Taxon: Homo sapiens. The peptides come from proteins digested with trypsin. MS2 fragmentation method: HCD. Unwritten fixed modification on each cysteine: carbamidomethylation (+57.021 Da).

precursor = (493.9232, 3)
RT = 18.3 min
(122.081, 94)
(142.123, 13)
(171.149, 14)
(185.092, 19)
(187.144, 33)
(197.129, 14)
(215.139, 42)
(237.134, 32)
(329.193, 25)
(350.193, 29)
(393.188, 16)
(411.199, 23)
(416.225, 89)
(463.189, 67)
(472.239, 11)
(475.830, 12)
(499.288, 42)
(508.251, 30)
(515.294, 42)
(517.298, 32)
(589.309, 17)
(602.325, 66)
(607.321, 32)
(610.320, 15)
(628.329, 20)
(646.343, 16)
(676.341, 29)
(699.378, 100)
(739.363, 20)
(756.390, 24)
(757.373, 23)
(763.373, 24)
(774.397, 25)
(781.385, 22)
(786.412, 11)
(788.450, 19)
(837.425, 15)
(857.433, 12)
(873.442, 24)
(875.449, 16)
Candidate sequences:
1. VHSSPVSSPSVSGPR - 0.99
Mods: none | Calculated mass: 1478.7478 Da | Precursor mass error: +0.0 ppm | Protein match: Sperm acrosome membrane-associated protein 3 (SPACA3, Q8IXA5) | Protein positions: 13-27 | Protein's organism: Homo sapiens | Measured neutral mass: 1478.748 Da | Order not fixed by the main ion series: V1-H2, G13-R15
Ion assignments: {"329.193": "y3", "416.225": "y4", "515.294": "y5", "602.325": "y6", "699.378": "y7", "350.193": "y7^2", "786.412": "y8", "873.442": "y9", "237.134": "b2", "411.199": "b4", "508.251": "b5", "607.321": "b6", "781.385": "b8", "393.188": "b4-H2O", "589.309": "b6-H2O", "676.341": "b7-H2O", "763.373": "b8-H2O", "185.092": "int SP", "197.129": "int PV"}